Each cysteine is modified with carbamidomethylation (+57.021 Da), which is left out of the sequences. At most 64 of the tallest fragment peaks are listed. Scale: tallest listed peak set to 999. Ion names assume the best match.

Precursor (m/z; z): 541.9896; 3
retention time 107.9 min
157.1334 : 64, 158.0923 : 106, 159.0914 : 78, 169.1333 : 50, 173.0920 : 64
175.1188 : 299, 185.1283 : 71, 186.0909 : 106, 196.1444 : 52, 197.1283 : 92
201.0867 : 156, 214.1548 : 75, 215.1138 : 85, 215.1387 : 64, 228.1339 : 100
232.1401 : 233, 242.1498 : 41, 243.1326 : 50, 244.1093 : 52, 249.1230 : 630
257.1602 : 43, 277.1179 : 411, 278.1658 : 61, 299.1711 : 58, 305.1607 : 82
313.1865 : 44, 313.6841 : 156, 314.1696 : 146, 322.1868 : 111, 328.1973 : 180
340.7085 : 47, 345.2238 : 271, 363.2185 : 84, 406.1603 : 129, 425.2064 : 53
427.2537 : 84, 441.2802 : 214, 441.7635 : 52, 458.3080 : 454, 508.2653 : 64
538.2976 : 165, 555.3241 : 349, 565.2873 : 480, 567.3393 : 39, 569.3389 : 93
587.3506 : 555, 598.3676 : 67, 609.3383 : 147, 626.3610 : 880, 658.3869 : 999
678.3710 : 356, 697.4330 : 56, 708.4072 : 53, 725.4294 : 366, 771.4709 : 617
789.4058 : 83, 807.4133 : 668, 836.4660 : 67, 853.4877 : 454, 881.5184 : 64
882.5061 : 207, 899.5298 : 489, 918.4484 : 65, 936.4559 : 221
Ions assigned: 175.12 [y1 +R], 232.14 [y2 +G], 345.22 [y3 +L], 458.31 [y4 +L], 587.35 [y5 +E], 658.39 [y6 +A], 771.47 [y7 +I], 899.53 [y8 +Q], 257.16 [b3 +KGA], 328.20 [b4 +A], 441.28 [b5 +L], 555.32 [b6 +N], 278.17 [b6^2+], 626.36 [b7 +A], 313.68 [b7^2+], 725.43 [b8 +V], 363.22 [b8^2+], 853.49 [b9 +Q], 158.09 [y1-NH3], 215.11 [y2-NH3], 569.34 [y5-H2O], 881.52 [y8-H2O], 882.51 [y8-NH3], 538.30 [b6-NH3], 609.34 [b7-NH3], 708.41 [b8-NH3], 836.47 [b9-NH3], 598.37 [a7], 697.43 [a8], 157.13 [internal AL-CO], 173.09 [internal AE-CO], 185.13 [internal AL], 201.09 [internal AE], 214.15 [internal QI-CO], 215.14 [internal EL-CO], 228.13 [internal LN], 242.15 [internal QI], 243.13 [internal EL], 299.17 [internal ALN], 313.19 [internal QIA], 314.17 [internal IAE], 427.25 [internal IAEL]
Rank 1: KGAALNAVQIAELLGR
Certainty: 99%
Could also be: -
Chemical formula: C71H126N22O21; Monoisotopic mass: 1622.9468 Da; Error: +0.1 ppm; Share of listed intensity explained: 69%; Bond coverage: 13 of 15; From protein: Aspartate-semialdehyde dehydrogenase (asd, Q5LM52); Order not shown by the fragments: K1-A3
Further peaks fit a co-eluting peptide: FEELGWFR/2 at m/z 542.27, with 277.12 [b2], 322.19 [y2], 406.16 [b3], 508.27 [y3], 565.29 [y4], 678.37 [y5], 807.41 [y6], 936.46 [y7]

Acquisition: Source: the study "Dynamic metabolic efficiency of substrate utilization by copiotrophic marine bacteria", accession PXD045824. The study's record names Alteromonas macleodii and Ruegeria pomeroyi DSS-3. Digestion enzyme: trypsin. Acquisition instrument: Orbitrap Fusion.